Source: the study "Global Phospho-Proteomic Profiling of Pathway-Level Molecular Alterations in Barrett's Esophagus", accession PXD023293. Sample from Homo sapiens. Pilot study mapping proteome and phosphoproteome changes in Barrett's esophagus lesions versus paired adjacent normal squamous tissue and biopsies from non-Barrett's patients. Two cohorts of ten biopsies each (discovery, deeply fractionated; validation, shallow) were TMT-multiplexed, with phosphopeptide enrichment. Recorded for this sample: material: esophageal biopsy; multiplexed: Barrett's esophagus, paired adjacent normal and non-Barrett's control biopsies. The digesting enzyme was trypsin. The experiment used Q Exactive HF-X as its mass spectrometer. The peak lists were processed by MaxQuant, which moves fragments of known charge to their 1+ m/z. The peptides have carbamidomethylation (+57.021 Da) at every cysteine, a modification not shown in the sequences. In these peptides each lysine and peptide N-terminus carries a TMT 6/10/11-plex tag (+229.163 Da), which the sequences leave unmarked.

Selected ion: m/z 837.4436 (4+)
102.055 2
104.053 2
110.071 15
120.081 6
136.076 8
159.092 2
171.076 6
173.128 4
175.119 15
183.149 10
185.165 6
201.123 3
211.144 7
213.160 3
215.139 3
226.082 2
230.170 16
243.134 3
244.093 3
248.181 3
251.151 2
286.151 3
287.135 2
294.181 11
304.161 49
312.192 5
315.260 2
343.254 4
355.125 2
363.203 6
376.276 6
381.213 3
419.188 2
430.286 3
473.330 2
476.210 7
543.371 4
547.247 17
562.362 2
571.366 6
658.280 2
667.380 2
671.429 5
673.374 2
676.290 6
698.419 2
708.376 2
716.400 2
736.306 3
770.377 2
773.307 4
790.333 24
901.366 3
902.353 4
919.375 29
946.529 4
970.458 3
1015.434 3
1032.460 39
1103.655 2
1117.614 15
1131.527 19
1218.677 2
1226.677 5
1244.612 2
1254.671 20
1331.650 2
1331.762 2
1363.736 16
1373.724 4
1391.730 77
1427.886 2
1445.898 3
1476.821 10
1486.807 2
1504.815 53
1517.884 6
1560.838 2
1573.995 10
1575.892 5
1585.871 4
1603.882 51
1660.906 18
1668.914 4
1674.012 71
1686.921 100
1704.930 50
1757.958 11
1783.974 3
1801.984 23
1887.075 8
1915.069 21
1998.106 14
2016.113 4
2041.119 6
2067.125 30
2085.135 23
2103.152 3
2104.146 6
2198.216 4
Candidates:
* SILQMSLDHHIVTPLTSLVIENEAGDER | near certain
Mods: only the fixed ones | Chemical formula: C142[13C]4H241N38[15N]O48S | Monoisotopic mass: 3345.7441 Da | Precursor error: +0.3 ppm | Explained intensity: 78% | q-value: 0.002 | Measured neutral mass: 3345.745 Da | Stretches of unproven order: S1-I2, M5-D8
Annotated peaks: {"175.119": "y1 +R", "304.161": "y2 +E", "419.188": "y3 +D", "476.210": "y4 +G", "547.247": "y5 +A", "676.290": "y6 +E", "790.333": "y7 +N", "919.375": "y8 +E", "1032.460": "y9 +I", "1131.527": "y10 +V", "1244.612": "y11 +L", "1331.650": "y12 +S", "430.286": "b2 +SI", "543.371": "b3 +L", "671.429": "b4 +Q", "1117.614": "b8", "1254.671": "b9 +H", "1391.730": "b10 +H", "1504.815": "b11 +I", "1603.882": "b12 +V", "1704.930": "b13 +T", "1801.984": "b14 +P", "1915.069": "b15 +L", "2016.113": "b16 +T", "2103.152": "b17 +S", "286.151": "y2-H2O", "287.135": "y2-NH3", "658.280": "y6-H2O", "773.307": "y7-NH3", "901.366": "y8-H2O", "902.353": "y8-NH3", "1015.434": "y9-NH3", "1373.724": "b10-H2O", "1486.807": "b11-H2O", "1585.871": "b12-H2O", "1686.921": "b13-H2O", "1783.974": "b14-H2O", "1998.106": "b16-H2O", "2085.135": "b17-H2O", "2198.216": "b18-H2O", "1226.677": "a9", "1363.736": "a10", "1476.821": "a11", "1575.892": "a12", "1887.075": "a15", "173.128": "internal-SL-CO", "183.149": "internal-PL-CO", "185.165": "internal-IV-CO", "201.123": "internal-SL", "211.144": "internal-PL", "213.160": "internal-IV", "215.139": "internal-LT", "226.082": "internal-EN-H2O", "243.134": "internal-IE", "244.093": "internal-EN", "251.151": "internal-HI", "294.181": "internal-TPL-H2O", "312.192": "internal-TPL", "102.055": "imm. E", "104.053": "imm. M", "110.071": "imm. H", "230.170": "tag ion", "2104.146": "b17 iso1"}